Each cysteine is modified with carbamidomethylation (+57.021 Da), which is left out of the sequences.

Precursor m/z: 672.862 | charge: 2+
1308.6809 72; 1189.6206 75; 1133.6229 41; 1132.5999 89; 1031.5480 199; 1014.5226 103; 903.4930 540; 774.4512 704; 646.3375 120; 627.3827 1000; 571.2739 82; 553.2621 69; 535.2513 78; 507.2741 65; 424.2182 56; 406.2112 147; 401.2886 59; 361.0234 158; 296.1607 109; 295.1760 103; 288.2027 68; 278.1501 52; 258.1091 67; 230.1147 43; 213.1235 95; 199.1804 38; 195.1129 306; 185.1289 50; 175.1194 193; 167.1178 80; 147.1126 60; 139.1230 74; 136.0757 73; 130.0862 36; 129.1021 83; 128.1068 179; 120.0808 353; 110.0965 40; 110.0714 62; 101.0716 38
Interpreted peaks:
  627.3827 y5
  774.4512 y6
  903.4930 y7
  120.0808 immonium F
  195.1129 b2-H2O
  1031.5480 y8
  175.1194 y1
  128.1068 a1
  296.1607 b3-H2O
  1014.5226 y8-NH3
  213.1235 b2
  1132.5999 y9
  571.2739 b5
  1189.6206 y10
  553.2621 b5-H2O
  288.2027 y2
  258.1091 internal QE
  507.2741 y8-H2O++
  401.2886 y3
  424.2182 b4-H2O
  185.1289 a2
  230.1147 internal TQ
  101.0716 immonium Q
Best hit: [Acetyl]-LGTQEFPEILR, very likely
Modified residues: acetylation on the N-terminus; Elemental formula: C61H97N15O19; Backbone bonds with an ion: 9 of 10; Residues whose order the peaks leave open: P7-E8

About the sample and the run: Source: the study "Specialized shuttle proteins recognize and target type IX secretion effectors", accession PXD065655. The analysed material came from Flavobacterium johnsoniae. Recorded for this sample: strain: CJ1827 (streptomycin-resistant derivative of ATCC 17061); material: cell lysate; medium: Casitone Yeast Extract (CYE); extract: anti-GFP co-immunoprecipitation after DSSO cross-linking. The digest was prepared with trypsin. These spectra were measured on Q Exactive Plus. Fragment m/z values are singly charged equivalents where a charge could be assigned, and as recorded otherwise.